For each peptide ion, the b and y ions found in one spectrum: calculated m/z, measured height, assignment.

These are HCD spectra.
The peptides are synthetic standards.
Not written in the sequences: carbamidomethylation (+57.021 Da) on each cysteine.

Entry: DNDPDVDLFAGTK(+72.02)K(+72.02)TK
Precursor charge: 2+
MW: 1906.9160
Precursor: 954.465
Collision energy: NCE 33
"peak_mz","int","ion"
"147.113","360","y1"
"230.077","289","b2"
"248.160","164","y2"
"345.104","355","b3"
"448.277","366","y3"
"648.393","246","y4"
"656.252","139","b6"
"749.440","198","y5"
"806.462","871","y6"
"877.499","895","y7"
"1024.567","1000","y8"
"1137.651","416","y9"
"1252.678","980","y10"
END

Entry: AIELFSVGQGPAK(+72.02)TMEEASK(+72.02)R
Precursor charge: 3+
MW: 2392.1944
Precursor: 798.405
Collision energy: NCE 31
"peak_mz","int","ion"
"175.119","582","y1"
"185.128","897","b2"
"267.156","6","y4 2+"
"314.171","1000","b3"
"375.235","146","y2"
"427.255","561","b4"
"461.719","103","y7 2+"
"462.267","598","y3"
"512.242","146","y8 2+"
"533.304","698","y4"
"574.324","316","b5"
"612.300","260","y9 2+"
"662.347","870","y5"
"685.869","181","b13 2+"
"696.345","217","y11 2+"
"724.856","183","y12 2+"
"736.393","72","b14 2+"
"791.389","666","y6"
"817.396","196","y14 2+"
"866.435","41","b16 2+"
"910.446","30","y16 2+"
"922.430","848","y7"
"945.504","29","b9"
"966.475","18","b18 2+"
"983.981","35","y17 2+"
"1002.525","188","b10"
"1023.478","969","y8"
"1099.578","10","b11"
"1223.594","185","y9"
"1294.631","45","y10"
"1391.683","118","y11"
"1448.705","198","y12"
"1576.764","11","y13"
"1732.853","6","y15"
END

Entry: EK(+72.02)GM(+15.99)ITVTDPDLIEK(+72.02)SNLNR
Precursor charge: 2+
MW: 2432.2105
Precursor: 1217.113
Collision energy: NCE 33
"peak_mz","int","ion"
"175.119","91","y1"
"289.162","44","y2"
"330.166","88","b2"
"387.187","149","b3"
"402.246","25","y3"
"516.289","49","y4"
"534.223","112","b4"
"603.321","125","y5"
"803.437","167","y6"
"932.480","214","y7"
"1045.564","110","y8"
"1158.648","226","y9"
"1273.675","30","y10"
"1370.727","1000","y11"
"1485.754","214","y12"
"1586.802","373","y13"
"1685.870","174","y14"
"1786.918","156","y15"
"1900.002","28","y16"
END

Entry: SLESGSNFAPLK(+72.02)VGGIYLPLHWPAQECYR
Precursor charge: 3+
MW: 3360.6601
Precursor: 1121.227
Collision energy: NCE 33
"peak_mz","int","ion"
"175.119","1000","y1"
"201.123","992","b2"
"330.166","606","b3"
"822.363","306","b8"
"1516.764","462","b15"
END

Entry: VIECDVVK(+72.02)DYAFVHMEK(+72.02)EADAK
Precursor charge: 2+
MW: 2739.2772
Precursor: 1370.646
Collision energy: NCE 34
"peak_mz","int","ion"
"147.113","177","y1"
"213.160","543","b2"
"218.150","503","y2"
"333.177","260","y3"
"342.202","268","b3"
"404.214","332","y4"
"533.257","267","y5"
"733.373","158","y6"
"862.415","391","y7"
"963.451","168","y15 2+"
"993.456","464","y8"
"1130.515","1000","y9"
"1229.583","405","y10"
"1376.651","337","y11"
"1447.689","379","y12"
"1610.752","453","y13"
"1725.779","332","y14"
"1925.895","209","y15"
END

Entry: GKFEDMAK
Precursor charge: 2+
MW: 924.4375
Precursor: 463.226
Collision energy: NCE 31
"peak_mz","int","ion"
"147.113","1000","y1"
"186.124","250","b2"
"218.150","73","y2"
"289.134","11","b5 2+"
"333.192","49","b3"
"349.190","139","y3"
"370.668","7","y6 2+"
"434.715","25","y7 2+"
"462.235","45","b4"
"464.217","239","y4"
"577.262","32","b5"
"593.260","109","y5"
"708.302","20","b6"
"740.328","478","y6"
"779.339","25","b7"
END

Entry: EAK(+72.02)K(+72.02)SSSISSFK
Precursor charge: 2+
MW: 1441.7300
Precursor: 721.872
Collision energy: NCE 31
"peak_mz","int","ion"
"147.113","128","y1"
"201.087","39","b2"
"294.181","146","y2"
"381.213","149","y3"
"388.195","1","b6 2+"
"401.203","492","b3"
"468.245","320","y4"
"521.774","40","y9 2+"
"575.285","4","b10 2+"
"581.329","73","y5"
"601.319","26","b4"
"621.832","257","y10 2+"
"657.351","15","y11 2+"
"668.361","143","y6"
"688.351","14","b5"
"755.393","289","y7"
"842.425","1000","y8"
"862.415","2","b7"
"975.499","2","b8"
"1042.542","503","y9"
"1149.563","1","b10"
"1242.658","61","y10"
"1313.695","1","y11"
END

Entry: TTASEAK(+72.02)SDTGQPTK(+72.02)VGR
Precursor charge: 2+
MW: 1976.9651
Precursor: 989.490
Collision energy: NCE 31
"peak_mz","int","ion"
"175.119","249","y1"
"203.103","69","b2"
"232.140","537","y2"
"274.140","37","b3"
"331.209","284","y3"
"361.172","70","b4"
"482.217","10","b9 2+"
"490.214","73","b5"
"531.325","79","y4"
"561.251","108","b6"
"625.281","6","b12 2+"
"632.373","124","y5"
"709.368","3","y12 2+"
"724.331","10","b14 2+"
"729.425","1000","y6"
"761.368","85","b7"
"848.400","5","b8"
"857.484","107","y7"
"888.442","2","y16 2+"
"914.505","208","y8"
"1015.553","293","y9"
"1121.496","22","b11"
"1130.580","214","y10"
"1217.612","612","y11"
"1249.554","25","b12"
"1417.728","138","y12"
"1447.655","3","b14"
"1488.765","150","y13"
"1617.808","28","y14"
"1704.840","15","y15"
"1746.839","2","b16"
"1775.877","11","y16"
END

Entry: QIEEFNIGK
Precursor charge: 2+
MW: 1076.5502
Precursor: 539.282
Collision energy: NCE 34
"peak_mz","int","ion"
"147.113","312","y1"
"204.134","1000","y2"
"242.150","108","b2"
"289.668","31","y5 2+"
"317.218","416","y3"
"354.190","20","y6 2+"
"371.193","33","b3"
"431.261","366","y4"
"578.330","542","y5"
"707.372","482","y6"
"836.415","814","y7"
"931.452","36","b8"
"949.499","64","y8"
END

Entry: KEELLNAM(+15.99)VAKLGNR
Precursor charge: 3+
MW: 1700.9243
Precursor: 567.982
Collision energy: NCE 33
"peak_mz","int","ion"
"175.119","188","y1"
"258.145","593","b2"
"346.183","38","y3"
"387.187","317","b3"
"399.721","327","b7 2+"
"459.267","51","y4"
"500.271","280","b4"
"613.356","39","b5"
"727.398","41","b6"
"798.436","1000","b7"
END

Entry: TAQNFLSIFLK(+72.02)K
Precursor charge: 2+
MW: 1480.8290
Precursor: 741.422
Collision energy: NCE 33
"peak_mz","int","ion"
"147.113","285","y1"
"173.092","363","b2"
"301.151","138","b3"
"347.229","1000","y2"
"415.194","119","b4"
"460.313","432","y3"
"562.262","146","b5"
"607.381","702","y4"
"675.346","40","b6"
"720.465","235","y5"
"807.497","747","y6"
"920.582","576","y7"
"1067.650","311","y8"
"1181.693","332","y9"
"1309.751","59","y10"
END

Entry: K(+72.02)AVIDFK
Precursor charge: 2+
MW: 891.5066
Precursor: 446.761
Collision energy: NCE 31
"peak_mz","int","ion"
"147.113","807","y1"
"272.160","418","b2"
"294.181","1000","y2"
"346.703","13","y6 2+"
"371.229","452","b3"
"373.708","11","b6 2+"
"409.208","177","y3"
"484.313","61","b4"
"522.292","82","y4"
"599.340","94","b5"
"621.361","371","y5"
"692.398","309","y6"
"746.408","38","b6"
END